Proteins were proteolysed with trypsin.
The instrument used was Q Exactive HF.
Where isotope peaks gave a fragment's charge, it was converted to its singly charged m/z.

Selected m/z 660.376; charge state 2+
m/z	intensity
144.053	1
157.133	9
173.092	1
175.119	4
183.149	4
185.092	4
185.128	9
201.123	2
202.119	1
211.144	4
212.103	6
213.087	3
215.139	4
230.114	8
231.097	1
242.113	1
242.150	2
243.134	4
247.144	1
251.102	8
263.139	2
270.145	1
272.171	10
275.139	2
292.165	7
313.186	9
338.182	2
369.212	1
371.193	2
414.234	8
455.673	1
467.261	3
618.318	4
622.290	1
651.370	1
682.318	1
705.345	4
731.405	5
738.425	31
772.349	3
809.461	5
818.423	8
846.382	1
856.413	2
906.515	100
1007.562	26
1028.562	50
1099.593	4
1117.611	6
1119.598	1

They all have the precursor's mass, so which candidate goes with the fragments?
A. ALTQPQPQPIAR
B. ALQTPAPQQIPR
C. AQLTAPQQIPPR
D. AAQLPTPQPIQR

Option B, ALQTPAPQQIPR. Matched b and y ions stand at 5 for A, 9 for B, 7 for C and 2 for D.

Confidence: high
Interpreted peaks: 175.119 -> y1; 272.171 -> y2; 738.425 -> y6; 809.461 -> y7; 906.515 -> y8; 1007.562 -> y9; 185.128 -> b2; 313.186 -> b3; 414.234 -> b4; 1117.611 -> y10-H2O; 157.133 -> a2; 651.370 -> precursor-H2O^2; 183.149 -> int IP-CO; 202.119 -> int QT-CO; 211.144 -> int IP; 212.103 -> int QT-H2O; 230.114 -> int QT; 242.150 -> int LQ; 270.145 -> int TPA; 467.261 -> int PQQI